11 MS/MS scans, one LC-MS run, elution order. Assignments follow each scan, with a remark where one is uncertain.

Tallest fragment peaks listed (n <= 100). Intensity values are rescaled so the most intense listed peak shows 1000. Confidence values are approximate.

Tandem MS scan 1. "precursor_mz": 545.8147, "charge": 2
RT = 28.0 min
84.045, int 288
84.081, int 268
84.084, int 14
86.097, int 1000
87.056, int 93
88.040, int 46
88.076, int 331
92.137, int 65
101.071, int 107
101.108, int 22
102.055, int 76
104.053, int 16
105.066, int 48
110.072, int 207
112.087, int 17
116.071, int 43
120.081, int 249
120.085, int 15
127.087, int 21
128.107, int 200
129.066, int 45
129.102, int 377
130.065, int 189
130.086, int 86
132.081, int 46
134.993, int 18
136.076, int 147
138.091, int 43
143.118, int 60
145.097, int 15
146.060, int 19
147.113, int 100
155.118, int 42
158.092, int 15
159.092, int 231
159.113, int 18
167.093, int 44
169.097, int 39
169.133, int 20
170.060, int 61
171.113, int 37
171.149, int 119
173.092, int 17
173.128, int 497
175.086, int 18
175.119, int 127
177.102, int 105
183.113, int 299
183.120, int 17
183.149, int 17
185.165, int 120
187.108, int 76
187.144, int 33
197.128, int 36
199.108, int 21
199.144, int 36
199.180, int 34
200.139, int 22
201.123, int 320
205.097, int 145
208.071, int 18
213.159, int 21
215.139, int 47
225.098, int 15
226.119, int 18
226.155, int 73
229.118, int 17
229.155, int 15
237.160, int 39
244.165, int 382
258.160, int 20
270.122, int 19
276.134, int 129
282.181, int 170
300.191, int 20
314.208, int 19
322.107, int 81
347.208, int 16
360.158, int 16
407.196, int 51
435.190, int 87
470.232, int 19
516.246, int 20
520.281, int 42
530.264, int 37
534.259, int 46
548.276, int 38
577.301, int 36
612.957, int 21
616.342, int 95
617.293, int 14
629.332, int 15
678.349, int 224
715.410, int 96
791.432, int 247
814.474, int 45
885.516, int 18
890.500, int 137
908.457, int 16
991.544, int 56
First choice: VTVLTM(+31.99)GLPK [highly likely, 85%]
Protein: Electron transfer flavoprotein small subunit (carD, C7G574)
Protein positions: 56-65
Order not shown by the fragments: M6-L8
Interpreted peaks: Imm-K-NH3 84.081; Imm-L/I 86.097; Imm-K 101.108; Imm-M 104.053; y1-H2O 129.102; y1-NH3 130.086; y1 147.113; a2 173.128; b2-H2O 183.113; b2 201.123; y2-H2O 226.155; y2 244.165; b3-H2O 282.181; b3 300.191; internal TVL 314.208; internal TM(+31.99)G 322.107; internal LTM(+31.99)G 435.190; y5 577.301; y6 678.349; y7 791.432; y8 890.500; y9 991.544

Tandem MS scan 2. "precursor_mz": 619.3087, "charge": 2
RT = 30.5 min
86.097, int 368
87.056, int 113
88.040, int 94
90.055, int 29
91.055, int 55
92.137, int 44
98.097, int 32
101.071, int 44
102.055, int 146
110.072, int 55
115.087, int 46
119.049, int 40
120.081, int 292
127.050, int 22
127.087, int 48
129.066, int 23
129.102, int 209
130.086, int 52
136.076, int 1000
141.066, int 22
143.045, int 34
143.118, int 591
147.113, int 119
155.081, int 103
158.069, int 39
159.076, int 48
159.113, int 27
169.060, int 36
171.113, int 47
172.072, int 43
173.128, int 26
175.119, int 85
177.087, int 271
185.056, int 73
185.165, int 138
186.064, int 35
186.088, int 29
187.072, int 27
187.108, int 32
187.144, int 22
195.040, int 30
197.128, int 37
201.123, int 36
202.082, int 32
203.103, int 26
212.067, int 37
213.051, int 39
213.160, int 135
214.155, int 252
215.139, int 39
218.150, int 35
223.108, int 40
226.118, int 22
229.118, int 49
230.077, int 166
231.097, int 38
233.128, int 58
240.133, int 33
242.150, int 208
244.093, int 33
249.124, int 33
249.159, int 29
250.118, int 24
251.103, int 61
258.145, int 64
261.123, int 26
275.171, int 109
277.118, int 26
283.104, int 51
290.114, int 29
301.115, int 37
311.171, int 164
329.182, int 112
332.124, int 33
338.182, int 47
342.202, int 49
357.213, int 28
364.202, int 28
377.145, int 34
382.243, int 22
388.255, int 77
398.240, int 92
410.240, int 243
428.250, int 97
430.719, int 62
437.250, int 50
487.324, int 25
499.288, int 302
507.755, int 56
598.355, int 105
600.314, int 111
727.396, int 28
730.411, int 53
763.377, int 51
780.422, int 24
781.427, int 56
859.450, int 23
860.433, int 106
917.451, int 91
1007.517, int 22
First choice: (+57.02)-IASVAVEGNYSA [highly likely, 90%]
Protein: Membrane-associated protease 1 (RIL182_02785, C7GEE9)
Protein positions: 130-141
Order not shown by the fragments: G8-Y10
Interpreted peaks: Imm-L/I 86.097; Imm-N 87.056; y1 90.055; Imm-E 102.055; Imm-Y 136.076; a1 143.118; y2-H2O 159.076; internal SV-CO 159.113; internal EG-H2O 169.060; b1 171.113; internal GN 172.072; y2 177.087; internal EG 187.072; internal SV 187.108; internal VE-CO 201.123; a2 214.155; internal YS-CO 223.108; internal VE 229.118; internal ASV-H2O 240.133; b2 242.150; internal YS 251.103; internal ASV 258.145; internal EGN-H2O 283.104; internal EGN 301.115; b3-H2O 311.171; b3 329.182; internal SVAV 357.213; b4-H2O 410.240; b4 428.250; b5 499.288; b6 598.355; b7 727.396

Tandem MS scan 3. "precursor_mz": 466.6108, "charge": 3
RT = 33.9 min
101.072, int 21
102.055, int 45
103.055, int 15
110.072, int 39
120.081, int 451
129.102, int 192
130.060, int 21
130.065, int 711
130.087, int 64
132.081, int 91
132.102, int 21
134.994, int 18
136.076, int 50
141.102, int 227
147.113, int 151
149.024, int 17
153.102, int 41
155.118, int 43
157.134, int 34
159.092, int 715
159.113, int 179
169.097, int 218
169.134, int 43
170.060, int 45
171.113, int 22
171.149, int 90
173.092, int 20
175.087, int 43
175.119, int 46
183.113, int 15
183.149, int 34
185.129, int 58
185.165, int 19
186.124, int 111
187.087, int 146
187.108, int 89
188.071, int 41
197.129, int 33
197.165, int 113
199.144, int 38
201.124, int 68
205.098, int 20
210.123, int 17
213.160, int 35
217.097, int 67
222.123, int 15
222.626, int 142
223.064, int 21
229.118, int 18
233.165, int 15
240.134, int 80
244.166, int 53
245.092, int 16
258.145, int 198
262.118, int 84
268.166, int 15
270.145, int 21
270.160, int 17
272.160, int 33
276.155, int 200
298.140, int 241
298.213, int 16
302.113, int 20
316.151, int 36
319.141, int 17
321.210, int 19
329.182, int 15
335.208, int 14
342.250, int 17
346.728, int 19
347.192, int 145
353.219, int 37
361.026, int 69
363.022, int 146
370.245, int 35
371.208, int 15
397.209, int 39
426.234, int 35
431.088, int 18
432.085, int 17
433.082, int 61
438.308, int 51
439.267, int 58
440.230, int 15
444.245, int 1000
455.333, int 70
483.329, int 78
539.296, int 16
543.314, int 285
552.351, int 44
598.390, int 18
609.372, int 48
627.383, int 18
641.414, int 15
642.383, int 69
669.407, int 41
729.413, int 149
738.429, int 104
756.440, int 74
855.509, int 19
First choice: K(+57.02)LALWSVVPAEK [about even, 45%]; (+57.02)-KLALWSVVPAEK [about even, 40%]
The site of the modification is ambiguous.
Protein: Membrane-associated protease 1 (RIL182_02785, C7GEE9)
Protein positions: 64-75
Interpreted peaks, taking the likeliest candidate: Imm-E 102.055; y1-H2O 129.102; y1-NH3 130.087; b2-H2O++ 141.102; y1 147.113; internal LA-CO 157.134; Imm-W 159.092; internal SV-CO 159.113; internal PA 169.097; internal VP-CO 169.134; internal VV-CO 171.149; internal LA 185.129; internal SV 187.108; internal VP 197.129; internal VV 199.144; y4++ 222.626; b4-H2O++ 233.165; y2-H2O 258.145; internal VPA 268.166; y5++ 272.160; y2 276.155; internal PAE 298.140; internal LAL 298.213; y3-H2O 329.182; b5++ 335.208; a3 342.250; y3 347.192; b3-NH3 353.219; b3 370.245; internal ALW 371.208; internal VPAE 397.209; y4-H2O 426.234; y4 444.245; a4 455.333; b4 483.329; y5 543.314; a5 641.414; y6 642.383; b5 669.407; y7 729.413; b6-H2O 738.429; b6 756.440; b7 855.509

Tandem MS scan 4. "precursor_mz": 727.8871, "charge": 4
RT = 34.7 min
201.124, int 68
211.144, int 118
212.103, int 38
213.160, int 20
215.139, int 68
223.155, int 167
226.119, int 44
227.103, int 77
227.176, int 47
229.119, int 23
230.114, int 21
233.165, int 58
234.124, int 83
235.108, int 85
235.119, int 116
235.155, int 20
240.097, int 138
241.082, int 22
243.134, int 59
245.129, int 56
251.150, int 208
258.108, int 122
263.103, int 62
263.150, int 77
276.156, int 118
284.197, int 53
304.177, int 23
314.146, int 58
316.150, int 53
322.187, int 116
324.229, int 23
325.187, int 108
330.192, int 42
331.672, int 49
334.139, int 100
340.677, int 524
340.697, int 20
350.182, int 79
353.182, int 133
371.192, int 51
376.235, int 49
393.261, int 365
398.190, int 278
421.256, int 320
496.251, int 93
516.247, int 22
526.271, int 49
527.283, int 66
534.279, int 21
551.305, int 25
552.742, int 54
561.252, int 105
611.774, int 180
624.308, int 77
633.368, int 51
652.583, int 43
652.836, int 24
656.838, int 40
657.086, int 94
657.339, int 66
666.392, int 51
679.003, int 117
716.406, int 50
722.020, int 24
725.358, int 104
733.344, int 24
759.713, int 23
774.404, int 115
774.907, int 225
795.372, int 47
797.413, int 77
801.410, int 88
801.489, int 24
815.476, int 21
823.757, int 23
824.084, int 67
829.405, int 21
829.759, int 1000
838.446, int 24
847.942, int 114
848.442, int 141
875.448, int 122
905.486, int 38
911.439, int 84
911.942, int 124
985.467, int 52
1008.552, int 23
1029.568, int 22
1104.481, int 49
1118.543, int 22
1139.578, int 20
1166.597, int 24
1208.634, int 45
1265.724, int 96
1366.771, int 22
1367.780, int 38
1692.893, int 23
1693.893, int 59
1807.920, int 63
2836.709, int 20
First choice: VALHPLLEGRPFILETPNDDEGYRR picked at isotope +1 [almost certain, 99%]
Protein: Probable endonuclease 4 (nfo, C7GAJ4)
Protein positions: 245-269
Order not shown by the fragments: V1-L3, G9-R10, P11-E15, P17-D19, G22-R25
Interpreted peaks: y4++ 276.156; b3 284.197; internal ALH 322.187; internal PLL 324.229; y5-H2O++ 331.672; y5++ 340.677; a4 393.261; y6++ 398.190; b4 421.256; y4-NH3 534.279; y4 551.305; y9-NH3++ 552.742; y9++ 561.252; y10++ 611.774; y22++++ 656.838; y22++++ isotope 657.086; y22++++ 2nd isotope 657.339; internal PLLEGR 666.392; y17+++ 679.003; y18+++ 722.020; y19+++ 759.713; y6 795.372; y20+++ 797.413; y21+++ 829.759; y22+++ 875.448; y15++ 911.439; y15++ isotope 911.942

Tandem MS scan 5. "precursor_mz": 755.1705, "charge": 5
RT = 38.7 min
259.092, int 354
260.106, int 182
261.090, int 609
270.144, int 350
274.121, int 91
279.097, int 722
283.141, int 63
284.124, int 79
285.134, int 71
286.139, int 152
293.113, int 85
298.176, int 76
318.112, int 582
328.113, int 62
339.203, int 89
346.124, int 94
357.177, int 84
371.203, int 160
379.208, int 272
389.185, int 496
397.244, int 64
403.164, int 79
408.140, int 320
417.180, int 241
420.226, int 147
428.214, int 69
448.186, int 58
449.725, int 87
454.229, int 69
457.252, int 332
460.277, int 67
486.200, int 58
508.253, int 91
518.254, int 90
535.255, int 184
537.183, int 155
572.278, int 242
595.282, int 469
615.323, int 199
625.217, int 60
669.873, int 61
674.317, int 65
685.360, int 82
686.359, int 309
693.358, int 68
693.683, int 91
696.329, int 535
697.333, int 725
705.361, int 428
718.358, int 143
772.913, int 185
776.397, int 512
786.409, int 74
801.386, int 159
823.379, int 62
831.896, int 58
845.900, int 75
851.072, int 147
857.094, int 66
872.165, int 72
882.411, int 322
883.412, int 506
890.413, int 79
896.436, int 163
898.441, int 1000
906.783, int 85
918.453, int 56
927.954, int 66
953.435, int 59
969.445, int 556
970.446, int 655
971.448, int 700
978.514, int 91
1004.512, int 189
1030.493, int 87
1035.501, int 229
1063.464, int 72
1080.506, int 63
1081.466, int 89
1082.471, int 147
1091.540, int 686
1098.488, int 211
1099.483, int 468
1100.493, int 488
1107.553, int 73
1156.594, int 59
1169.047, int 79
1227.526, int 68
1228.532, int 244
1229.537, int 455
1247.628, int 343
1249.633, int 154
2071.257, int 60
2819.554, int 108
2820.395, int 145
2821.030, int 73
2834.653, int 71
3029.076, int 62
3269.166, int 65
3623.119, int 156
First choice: TSVC(+57.02)LETQHFPDAINHDNFPSIVLHPDAPFHSK picked at isotope +1 [more likely than not, 80%]
Interpreted peaks: b3-H2O 270.144; y3 371.203; b4 448.186; y8++ 449.725; y9++ 518.254; y5 615.323; y6 686.359; y14++ 772.913; y7 801.386; y8 898.441; y9 1035.501

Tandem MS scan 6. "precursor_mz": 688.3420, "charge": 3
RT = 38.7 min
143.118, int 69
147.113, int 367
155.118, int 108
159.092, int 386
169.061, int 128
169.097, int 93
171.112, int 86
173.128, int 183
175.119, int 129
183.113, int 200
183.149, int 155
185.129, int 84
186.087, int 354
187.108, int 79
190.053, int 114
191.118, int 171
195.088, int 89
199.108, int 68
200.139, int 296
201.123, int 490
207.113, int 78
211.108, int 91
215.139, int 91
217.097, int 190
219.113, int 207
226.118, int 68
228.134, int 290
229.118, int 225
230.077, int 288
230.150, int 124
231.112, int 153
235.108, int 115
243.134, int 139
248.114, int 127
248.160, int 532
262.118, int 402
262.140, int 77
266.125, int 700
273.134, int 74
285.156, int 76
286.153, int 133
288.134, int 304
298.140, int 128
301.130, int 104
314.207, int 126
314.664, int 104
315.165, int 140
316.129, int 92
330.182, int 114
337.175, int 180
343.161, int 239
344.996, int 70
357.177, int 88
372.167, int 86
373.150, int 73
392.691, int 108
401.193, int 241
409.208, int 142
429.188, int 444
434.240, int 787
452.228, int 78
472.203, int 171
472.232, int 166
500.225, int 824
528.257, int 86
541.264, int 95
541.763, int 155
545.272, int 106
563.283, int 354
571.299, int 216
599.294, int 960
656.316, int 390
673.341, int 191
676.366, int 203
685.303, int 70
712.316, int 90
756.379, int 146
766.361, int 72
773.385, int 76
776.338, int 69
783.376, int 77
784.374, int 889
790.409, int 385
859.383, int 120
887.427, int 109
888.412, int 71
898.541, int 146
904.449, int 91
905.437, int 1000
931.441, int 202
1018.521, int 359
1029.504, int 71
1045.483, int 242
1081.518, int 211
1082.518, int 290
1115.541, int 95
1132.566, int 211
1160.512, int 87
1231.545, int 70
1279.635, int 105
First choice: AGHYAVGQFNIN(+0.98)NLEWTK [almost certain, 98%]
Protein: Fructose-1,6-bisphosphate aldolase, class II (fba, C7G5D8)
Protein positions: 14-31
Order not shown by the fragments: A1-H3
Interpreted peaks: internal AV-CO 143.118; y1 147.113; Imm-W 159.092; internal AV 171.112; internal GQ 186.087; internal GH 195.088; internal NI-CO 200.139; internal IN(+0.98)-CO 201.123; internal YA-CO 207.113; internal LE-CO 215.139; internal NI 228.134; internal IN(+0.98) 229.118; internal N(+0.98)N 230.077; y2-H2O 230.150; internal YA 235.108; internal LE 243.134; b3-H2O 248.114; y2 248.160; internal FN 262.118; b3 266.125; internal HY-CO 273.134; internal VGQ 285.156; internal WT 288.134; internal HY 301.130; internal EW 316.129; internal NIN(+0.98) 343.161; internal NLE 357.177; internal HYA 372.167; b8++ 392.691; a4 401.193; b4 429.188; y3 434.240; internal N(+0.98)NLE 472.203; a5 472.232; b5 500.225; y4-H2O 545.272; y4 563.283; a6 571.299; b6 599.294; b7 656.316; y5 676.366; a8 756.379; b8-H2O 766.361; y6-NH3 773.385; b8 784.374; y6 790.409; y7-H2O 887.427; y7-NH3 888.412; y7 905.437; b9 931.441; y8 1018.521; b10 1045.483; y9-NH3 1115.541; y9 1132.566; y10 1279.635

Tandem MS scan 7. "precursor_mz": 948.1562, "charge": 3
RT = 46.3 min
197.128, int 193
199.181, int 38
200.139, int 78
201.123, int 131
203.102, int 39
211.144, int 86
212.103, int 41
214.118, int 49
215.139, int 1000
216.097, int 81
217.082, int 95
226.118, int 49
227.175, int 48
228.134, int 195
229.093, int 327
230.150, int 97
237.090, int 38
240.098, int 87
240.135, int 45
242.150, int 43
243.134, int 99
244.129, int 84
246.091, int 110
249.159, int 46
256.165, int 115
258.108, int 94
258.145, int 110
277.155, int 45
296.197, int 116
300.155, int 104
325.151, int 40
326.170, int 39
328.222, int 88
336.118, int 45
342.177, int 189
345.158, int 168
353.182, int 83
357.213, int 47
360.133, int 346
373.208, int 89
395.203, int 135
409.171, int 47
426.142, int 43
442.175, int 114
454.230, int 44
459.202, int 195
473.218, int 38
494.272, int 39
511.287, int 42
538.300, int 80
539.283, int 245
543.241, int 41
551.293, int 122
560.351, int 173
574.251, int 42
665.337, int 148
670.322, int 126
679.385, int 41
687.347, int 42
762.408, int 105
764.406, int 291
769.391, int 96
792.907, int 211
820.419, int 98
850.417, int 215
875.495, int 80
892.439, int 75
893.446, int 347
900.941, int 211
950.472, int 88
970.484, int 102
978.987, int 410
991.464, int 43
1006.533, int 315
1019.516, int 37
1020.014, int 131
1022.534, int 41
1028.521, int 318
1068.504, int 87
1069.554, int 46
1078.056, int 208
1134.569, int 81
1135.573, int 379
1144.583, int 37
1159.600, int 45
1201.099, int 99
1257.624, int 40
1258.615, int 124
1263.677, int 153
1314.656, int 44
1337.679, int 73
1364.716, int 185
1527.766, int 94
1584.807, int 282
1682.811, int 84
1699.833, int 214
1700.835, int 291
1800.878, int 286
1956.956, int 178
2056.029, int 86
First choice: TLINNMVVGVTN(+0.98)GYTKELEVNGVGYR picked at isotope +1 [highly likely, 90%]
Protein: Large ribosomal subunit protein uL6 (rplF, A0AAQ2UDQ9)
Protein positions: 71-96
Order not shown by the fragments: T1-L2, N4-M6, G24-R26
Interpreted peaks: b2-H2O 197.128; internal LI-CO 199.181; internal IN-CO 200.139; internal VT 201.123; internal VN 214.118; b2 215.139; internal TN(+0.98) 217.082; internal LI 227.175; internal IN 228.134; internal NN 229.093; internal TK 230.150; internal KE-H2O 240.135; internal EL 243.134; internal NM 246.091; internal VVG 256.165; internal KE 258.145; b3 328.222; internal N(+0.98)GY 336.118; internal INN 342.177; internal NMV 345.158; internal VGVT 357.213; internal NNM 360.133; y3 395.203; internal NNMV 459.202; internal INNM 473.218; y4 494.272; b5-H2O 538.300; b5-NH3 539.283; y5 551.293; y6 665.337; b6-NH3 670.322; b6 687.347; y7 764.406; b7-NH3 769.391; y14++ 792.907; y15++ 850.417; y8 893.446; y16++ 900.941; y17++ 950.472; y18++ 978.987; y9 1006.533; y19-H2O++ 1019.516; y19-NH3++ 1020.014; y19++ 1028.521; y20++ 1078.056; y21-H2O++ 1134.569; y10 1135.573; y23++ 1257.624; y11 1263.677; y12 1364.716; y13 1527.766; y14 1584.807; y15-NH3 1682.811; y15 1699.833; y15 isotope 1700.835; y16 1800.878; y18 1956.956; y19 2056.029

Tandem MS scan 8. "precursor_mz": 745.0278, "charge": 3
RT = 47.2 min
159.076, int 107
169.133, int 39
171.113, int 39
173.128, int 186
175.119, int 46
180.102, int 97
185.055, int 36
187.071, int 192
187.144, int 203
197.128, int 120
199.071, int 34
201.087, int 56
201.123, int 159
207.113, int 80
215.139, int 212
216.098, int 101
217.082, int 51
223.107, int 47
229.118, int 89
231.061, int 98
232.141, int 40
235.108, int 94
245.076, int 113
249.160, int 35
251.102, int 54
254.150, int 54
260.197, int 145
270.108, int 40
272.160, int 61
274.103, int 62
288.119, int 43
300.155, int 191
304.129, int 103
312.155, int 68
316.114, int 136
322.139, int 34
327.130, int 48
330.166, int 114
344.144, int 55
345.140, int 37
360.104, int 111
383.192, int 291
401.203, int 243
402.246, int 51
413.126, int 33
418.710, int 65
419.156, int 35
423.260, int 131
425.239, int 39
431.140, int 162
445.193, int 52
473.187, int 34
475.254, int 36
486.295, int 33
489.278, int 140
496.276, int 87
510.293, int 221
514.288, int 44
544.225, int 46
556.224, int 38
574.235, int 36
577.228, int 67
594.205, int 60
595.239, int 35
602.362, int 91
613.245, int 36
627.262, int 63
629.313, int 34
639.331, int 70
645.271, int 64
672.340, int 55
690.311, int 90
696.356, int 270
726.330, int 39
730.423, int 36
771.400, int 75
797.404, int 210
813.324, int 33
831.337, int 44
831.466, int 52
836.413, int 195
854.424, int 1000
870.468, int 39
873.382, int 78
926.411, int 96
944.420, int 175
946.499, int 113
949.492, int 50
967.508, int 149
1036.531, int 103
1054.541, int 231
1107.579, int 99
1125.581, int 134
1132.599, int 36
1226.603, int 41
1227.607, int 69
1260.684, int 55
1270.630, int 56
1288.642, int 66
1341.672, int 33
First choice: ADITLDDEAYASLGTGESYLK picked at isotope +1 [almost certain, 99%]
Order not shown by the fragments: A1-D2, D7-E8, L20-K21
Interpreted peaks: a2 159.076; internal LG 171.113; internal SL-CO 173.128; b2 187.071; internal IT-CO 187.144; internal IT-H2O 197.128; internal ES-H2O 199.071; internal EA 201.087; internal SL 201.123; internal AY-CO 207.113; internal IT 215.139; internal GTG 216.098; internal ES 217.082; internal SY-CO 223.107; internal DI 229.118; internal DD 231.061; internal AY 235.108; internal DE 245.076; internal SY 251.102; y2 260.197; internal TGE-H2O 270.108; a3 272.160; internal GES 274.103; internal TGE 288.119; b3 300.155; internal YAS-H2O 304.129; internal DIT-H2O 312.155; internal DEA 316.114; internal YAS 322.139; internal DIT 330.166; internal LDD 344.144; internal GTGE 345.140; internal DDE 360.104; b4-H2O 383.192; b4 401.203; y8-H2O++ 418.710; y3 423.260; internal DDEA 431.140; internal TLDD 445.193; internal LDDE 473.187; y9-H2O++ 475.254; a5 486.295; b5-H2O 496.276; y4 510.293; b5 514.288; b6 629.313; y5 639.331; y6 696.356; b7-H2O 726.330; y7 797.404; y8-H2O 836.413; y8 854.424; b8 873.382; b9-H2O 926.411; b9 944.420; y9-H2O 949.492; y9 967.508; y10-H2O 1036.531; y10 1054.541; y11 1125.581; y12-H2O 1270.630; y12 1288.642; y13-H2O 1341.672

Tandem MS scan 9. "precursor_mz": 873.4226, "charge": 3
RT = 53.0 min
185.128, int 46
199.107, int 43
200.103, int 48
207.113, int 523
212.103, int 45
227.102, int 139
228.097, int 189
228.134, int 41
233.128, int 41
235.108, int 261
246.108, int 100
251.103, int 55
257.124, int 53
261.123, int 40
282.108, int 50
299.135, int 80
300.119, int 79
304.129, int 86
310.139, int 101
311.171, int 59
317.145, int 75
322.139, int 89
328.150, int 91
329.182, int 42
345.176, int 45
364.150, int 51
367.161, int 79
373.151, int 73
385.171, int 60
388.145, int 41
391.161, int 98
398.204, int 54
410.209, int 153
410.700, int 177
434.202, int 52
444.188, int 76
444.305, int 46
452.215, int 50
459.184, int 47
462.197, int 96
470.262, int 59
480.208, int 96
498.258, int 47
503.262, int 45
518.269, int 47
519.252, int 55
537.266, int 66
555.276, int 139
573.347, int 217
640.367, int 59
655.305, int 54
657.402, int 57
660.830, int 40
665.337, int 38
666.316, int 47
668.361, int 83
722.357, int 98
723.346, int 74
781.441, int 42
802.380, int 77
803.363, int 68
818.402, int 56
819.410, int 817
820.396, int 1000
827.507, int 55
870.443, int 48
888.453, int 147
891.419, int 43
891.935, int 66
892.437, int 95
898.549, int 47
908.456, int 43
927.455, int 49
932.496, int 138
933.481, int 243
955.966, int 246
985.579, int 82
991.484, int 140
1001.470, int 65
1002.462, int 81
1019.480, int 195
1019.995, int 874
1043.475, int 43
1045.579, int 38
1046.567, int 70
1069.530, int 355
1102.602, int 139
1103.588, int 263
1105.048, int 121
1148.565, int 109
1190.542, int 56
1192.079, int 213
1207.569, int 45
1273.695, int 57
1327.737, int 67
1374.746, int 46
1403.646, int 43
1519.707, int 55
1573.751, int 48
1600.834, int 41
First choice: AYSSAVGAGAFVSEIFGDEADELRR picked at isotope +1 [almost certain, 99%]
Protein: Adenylosuccinate synthetase (purA, C7G7Z6)
Protein positions: 266-290
Order not shown by the fragments: A1-Y2, V12-E14, F16-D18, E19-D21, L23-R25
Interpreted peaks: internal AGA 200.103; a2 207.113; internal SSA-H2O 228.097; internal AVG 228.134; b2 235.108; internal SSA 246.108; internal GAGA 257.124; b3-H2O 304.129; b3 322.139; internal SSAV 345.176; b4-H2O 391.161; y3 444.305; a5 452.215; b5-H2O 462.197; b5 480.208; y4 573.347; y11++ 660.830; y14++ 818.402; y7-H2O 870.443; y7 888.453; y15++ 891.935; y15++ isotope 892.437; y16++ 927.455; y17++ 955.966; y18++ 991.484; y19++ 1019.995; y9-NH3 1043.475; y20++ 1069.530; y21++ 1105.048; y22++ 1148.565; y10-NH3 1190.542; y23++ 1192.079; y10 1207.569; y13-NH3 1519.707

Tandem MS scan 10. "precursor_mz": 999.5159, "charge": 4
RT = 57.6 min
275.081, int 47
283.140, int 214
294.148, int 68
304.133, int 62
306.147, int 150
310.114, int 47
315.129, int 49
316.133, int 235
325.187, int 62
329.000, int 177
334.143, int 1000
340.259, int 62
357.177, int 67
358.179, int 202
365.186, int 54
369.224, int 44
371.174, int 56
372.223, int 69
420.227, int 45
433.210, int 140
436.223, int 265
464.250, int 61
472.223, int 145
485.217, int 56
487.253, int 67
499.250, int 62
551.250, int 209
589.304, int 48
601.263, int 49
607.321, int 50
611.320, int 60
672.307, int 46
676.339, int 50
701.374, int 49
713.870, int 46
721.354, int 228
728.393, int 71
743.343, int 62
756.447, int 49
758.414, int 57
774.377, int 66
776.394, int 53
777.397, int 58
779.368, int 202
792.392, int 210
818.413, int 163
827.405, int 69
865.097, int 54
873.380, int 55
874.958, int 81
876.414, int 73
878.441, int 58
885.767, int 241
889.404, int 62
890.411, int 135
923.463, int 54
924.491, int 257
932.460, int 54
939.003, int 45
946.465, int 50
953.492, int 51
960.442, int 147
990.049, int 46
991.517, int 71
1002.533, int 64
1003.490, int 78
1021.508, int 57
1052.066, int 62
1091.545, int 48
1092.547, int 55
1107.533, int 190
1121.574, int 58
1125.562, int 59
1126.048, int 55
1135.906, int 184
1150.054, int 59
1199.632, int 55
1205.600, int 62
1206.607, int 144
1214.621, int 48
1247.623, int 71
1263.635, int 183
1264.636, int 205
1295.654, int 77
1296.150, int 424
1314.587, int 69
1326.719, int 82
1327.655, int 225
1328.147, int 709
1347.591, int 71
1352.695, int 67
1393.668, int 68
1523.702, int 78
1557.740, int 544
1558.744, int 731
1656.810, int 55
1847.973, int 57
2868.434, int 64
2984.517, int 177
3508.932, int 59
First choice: M(+15.99)SVVGVPNAPAHIEGIVNLHGDIVPIC(+57.02)NLADYFGYPK picked at isotope +2 [highly likely, 85%]
Order not shown by the fragments: M1-V3, G5-V6, P7-I13, E14-I23, P25-I26, C27-L29, G34-K37
Interpreted peaks: internal PNA 283.140; a3 306.147; internal HGD 310.114; b3-H2O 316.133; b3 334.143; internal PIC(+57.02) 371.174; b4 433.210; y4 464.250; b5-H2O 472.223; internal PIC(+57.02)N 485.217; b6 589.304; y5 611.320; y6 774.377; y13++ 779.368; y7 889.404; y7 isotope 890.411; y8 960.442; b11-H2O 1021.508; y11 1347.591; y24++ 1352.695; y13 1557.740; y13 isotope 1558.744; y14 1656.810

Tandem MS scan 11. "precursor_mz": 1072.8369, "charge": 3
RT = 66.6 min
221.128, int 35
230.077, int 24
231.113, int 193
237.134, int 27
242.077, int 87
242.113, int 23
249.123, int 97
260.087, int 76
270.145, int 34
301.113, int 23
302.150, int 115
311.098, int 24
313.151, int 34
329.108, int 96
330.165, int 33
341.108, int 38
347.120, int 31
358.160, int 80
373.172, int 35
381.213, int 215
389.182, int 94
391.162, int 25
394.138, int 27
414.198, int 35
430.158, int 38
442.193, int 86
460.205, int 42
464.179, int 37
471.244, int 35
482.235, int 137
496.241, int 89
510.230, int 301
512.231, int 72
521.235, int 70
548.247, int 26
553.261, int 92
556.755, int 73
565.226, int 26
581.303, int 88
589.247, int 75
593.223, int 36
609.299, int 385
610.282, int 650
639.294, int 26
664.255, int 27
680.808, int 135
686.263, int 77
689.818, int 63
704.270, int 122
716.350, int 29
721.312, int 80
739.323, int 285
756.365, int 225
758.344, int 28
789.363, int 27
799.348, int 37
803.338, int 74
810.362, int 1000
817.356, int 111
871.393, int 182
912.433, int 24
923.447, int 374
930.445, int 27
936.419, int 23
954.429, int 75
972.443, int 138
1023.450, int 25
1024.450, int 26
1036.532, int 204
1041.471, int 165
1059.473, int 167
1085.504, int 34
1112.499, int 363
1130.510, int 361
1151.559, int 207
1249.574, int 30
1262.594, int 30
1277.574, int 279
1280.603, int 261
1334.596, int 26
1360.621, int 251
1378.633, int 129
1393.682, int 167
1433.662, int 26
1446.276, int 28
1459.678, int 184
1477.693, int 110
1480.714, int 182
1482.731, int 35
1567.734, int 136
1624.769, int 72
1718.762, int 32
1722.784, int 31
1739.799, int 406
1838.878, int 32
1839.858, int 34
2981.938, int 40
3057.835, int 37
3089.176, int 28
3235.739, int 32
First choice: DGSLHVFDTSAFTVN(+0.98)GSSLEDLIAEGGDYAK [highly likely, 90%]
Order not shown by the fragments: D1-S3, Y29-K31
Interpreted peaks: internal FT-CO 221.128; internal GGD 230.077; internal FT-H2O 231.113; internal HV 237.134; b3-H2O 242.077; internal FT 249.123; b3 260.087; internal SLE 330.165; internal N(+0.98)GSS 347.120; internal LED 358.160; b4 373.172; y3 381.213; internal LEDL 471.244; a5 482.235; y4 496.241; b5 510.230; b10-H2O++ 521.235; y5 553.261; b11-H2O++ 556.755; a6 581.303; b6 609.299; y6 610.282; b12++ 639.294; b13-H2O++ 680.808; b13++ 689.818; y7-H2O 721.312; y7 739.323; b7 756.365; y8 810.362; b8 871.393; y9 923.447; b9-H2O 954.429; b9 972.443; y10 1036.532; b10-H2O 1041.471; b10 1059.473; b11-H2O 1112.499; b11 1130.510; y11 1151.559; y12-H2O 1262.594; b12 1277.574; y12 1280.603; b13-H2O 1360.621; b13 1378.633; y13 1393.682; b14-H2O 1459.678; b14 1477.693; y14 1480.714; y15 1567.734; y16 1624.769; b17-H2O 1718.762; y17-NH3 1722.784; y17 1739.799; y18 1838.878

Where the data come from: The sample material stems from Roseburia intestinalis L1-82. The study asks how the gut Firmicute Roseburia intestinalis degrades dietary β-mannans. Cultures grown on YCFA with glucose or acetylated galactoglucomannan (AcGGM) as sole carbon source were compared by label-free proteomics of gel-fractionated proteins. Proteolytic enzyme: trypsin. Data were collected with HCD fragmentation on Q Exactive.